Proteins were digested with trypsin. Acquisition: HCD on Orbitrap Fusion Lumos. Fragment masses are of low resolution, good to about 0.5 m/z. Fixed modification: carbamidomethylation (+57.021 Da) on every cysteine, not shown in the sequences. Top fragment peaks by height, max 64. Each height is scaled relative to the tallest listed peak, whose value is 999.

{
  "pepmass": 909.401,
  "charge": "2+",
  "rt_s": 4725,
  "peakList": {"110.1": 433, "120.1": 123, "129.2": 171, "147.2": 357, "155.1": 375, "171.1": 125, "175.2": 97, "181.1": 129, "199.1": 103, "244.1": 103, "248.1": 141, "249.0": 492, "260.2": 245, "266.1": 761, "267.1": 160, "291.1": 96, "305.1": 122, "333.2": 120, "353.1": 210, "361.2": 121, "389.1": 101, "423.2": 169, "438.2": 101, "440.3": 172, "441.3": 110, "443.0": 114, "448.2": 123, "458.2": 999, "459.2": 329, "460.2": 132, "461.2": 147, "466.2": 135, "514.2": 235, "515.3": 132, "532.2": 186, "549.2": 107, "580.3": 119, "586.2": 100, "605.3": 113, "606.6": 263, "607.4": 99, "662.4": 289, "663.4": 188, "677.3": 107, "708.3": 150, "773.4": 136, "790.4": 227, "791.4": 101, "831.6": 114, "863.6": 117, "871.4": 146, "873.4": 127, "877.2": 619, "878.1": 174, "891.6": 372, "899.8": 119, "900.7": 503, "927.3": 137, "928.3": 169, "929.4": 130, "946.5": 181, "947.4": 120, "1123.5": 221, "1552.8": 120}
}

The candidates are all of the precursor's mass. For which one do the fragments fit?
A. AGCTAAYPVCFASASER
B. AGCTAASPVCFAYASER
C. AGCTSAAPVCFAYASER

AGCTAAYPVCFASASER, listed as A. The b and y ion matches total 10 for A, 5 for B and 3 for C.

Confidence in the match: almost certain
Peak annotations:
120.1,immonium F
129.2,b_2
175.2,y_1
443.0,b_5-H2O
461.2,b_5
514.2,b_6-H2O
532.2,b_6
549.2,y_5
677.3,b_7-H2O
873.4,b_9-H2O
891.6,b_9
900.7,p-H2O²⁺
927.3,y_8
1123.5,y_10